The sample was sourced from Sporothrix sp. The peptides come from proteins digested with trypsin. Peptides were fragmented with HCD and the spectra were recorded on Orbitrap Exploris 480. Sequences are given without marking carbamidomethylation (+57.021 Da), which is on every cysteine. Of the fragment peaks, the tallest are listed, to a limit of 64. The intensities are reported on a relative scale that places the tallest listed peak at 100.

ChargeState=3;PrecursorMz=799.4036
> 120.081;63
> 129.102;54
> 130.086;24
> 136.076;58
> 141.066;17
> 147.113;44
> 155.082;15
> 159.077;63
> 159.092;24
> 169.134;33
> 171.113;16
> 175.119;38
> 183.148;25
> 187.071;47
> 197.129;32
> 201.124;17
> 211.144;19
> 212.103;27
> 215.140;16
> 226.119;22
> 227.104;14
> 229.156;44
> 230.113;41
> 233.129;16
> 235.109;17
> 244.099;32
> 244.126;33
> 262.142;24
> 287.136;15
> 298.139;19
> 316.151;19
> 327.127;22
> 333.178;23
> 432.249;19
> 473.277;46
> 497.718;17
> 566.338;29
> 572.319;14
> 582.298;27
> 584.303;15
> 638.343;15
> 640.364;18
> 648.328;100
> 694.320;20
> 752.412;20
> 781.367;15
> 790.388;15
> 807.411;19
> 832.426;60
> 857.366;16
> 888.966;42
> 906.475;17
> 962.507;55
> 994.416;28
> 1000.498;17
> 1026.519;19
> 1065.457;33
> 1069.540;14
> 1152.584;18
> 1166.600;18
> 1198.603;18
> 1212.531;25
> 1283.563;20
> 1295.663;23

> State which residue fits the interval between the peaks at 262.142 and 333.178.
Spacing 71.036 -> alanine (A), residue mass 71.037.

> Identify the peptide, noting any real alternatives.
DAGTQFICTTFRPEIVQVADK
Match confidence: almost certain, 99%

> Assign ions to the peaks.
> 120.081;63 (imm(F))
> 129.102;54 (y1-H2O)
> 130.086;24 (y1-NH3)
> 136.076;58 (n/a)
> 141.066;17 (n/a)
> 147.113;44 (y1)
> 155.082;15 (n/a)
> 159.077;63 (a2)
> 159.092;24 (n/a)
> 169.134;33 (n/a)
> 171.113;16 (n/a)
> 175.119;38 (n/a)
> 183.148;25 (n/a)
> 187.071;47 (b2)
> 197.129;32 (n/a)
> 201.124;17 (n/a)
> 211.144;19 (n/a)
> 212.103;27 (AGT-H2O internal)
> 215.140;16 (n/a)
> 226.119;22 (n/a)
> 227.104;14 (n/a)
> 229.156;44 (n/a)
> 230.113;41 (AGT internal)
> 233.129;16 (n/a)
> 235.109;17 (n/a)
> 244.099;32 (n/a)
> 244.126;33 (y2-H2O)
> 262.142;24 (y2)
> 287.136;15 (GTQ internal)
> 298.139;19 (n/a)
> 316.151;19 (y3-NH3)
> 327.127;22 (b4-H2O)
> 333.178;23 (y3)
> 432.249;19 (y4)
> 473.277;46 (n/a)
> 497.718;17 (n/a)
> 566.338;29 (n/a)
> 572.319;14 (n/a)
> 582.298;27 (n/a)
> 584.303;15 (n/a)
> 638.343;15 (n/a)
> 640.364;18 (n/a)
> 648.328;100 (n/a)
> 694.320;20 (n/a)
> 752.412;20 (y13²⁺)
> 781.367;15 (n/a)
> 790.388;15 (n/a)
> 807.411;19 (n/a)
> 832.426;60 (y14²⁺)
> 857.366;16 (n/a)
> 888.966;42 (y15²⁺)
> 906.475;17 (n/a)
> 962.507;55 (y16²⁺)
> 994.416;28 (b9)
> 1000.498;17 (n/a)
> 1026.519;19 (y17²⁺)
> 1065.457;33 (n/a)
> 1069.540;14 (n/a)
> 1152.584;18 (n/a)
> 1166.600;18 (n/a)
> 1198.603;18 (p²⁺)
> 1212.531;25 (n/a)
> 1283.563;20 (n/a)
> 1295.663;23 (n/a)
Probable co-eluting peptide: ALHQDEFANTTPYVIMFGPDK, 3+, precursor 798.72. Ions: b6 (694.32), y7 (807.41), y8 (906.48), y9 (1069.54)